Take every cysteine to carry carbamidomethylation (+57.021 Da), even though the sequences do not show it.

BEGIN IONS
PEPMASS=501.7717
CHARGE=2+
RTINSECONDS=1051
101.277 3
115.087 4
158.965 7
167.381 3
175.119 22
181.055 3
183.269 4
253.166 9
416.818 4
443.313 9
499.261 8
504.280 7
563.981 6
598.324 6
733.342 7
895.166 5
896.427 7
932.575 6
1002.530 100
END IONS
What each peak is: 175.119 (y1); 253.166 (b2-NH3); 499.261 (b4); 504.280 (y4); 598.324 (b5); 733.342 (y6); 1002.530 (p)
Possible identities:
  LRNDVTER (confidence 98%)
PTMs: none
Monoisotopic mass: 1001.5254 Da
Matched intensity: 72%
Bond coverage: 4 of 7
Observed mass: 1001.529 Da
Order not shown by the fragments: L1-R2, N3-D4, T6-E7

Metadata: Recorded for this sample: material: cell pellet. Enzymatic digestion was performed using trypsin. The spectra were recorded on Q Exactive.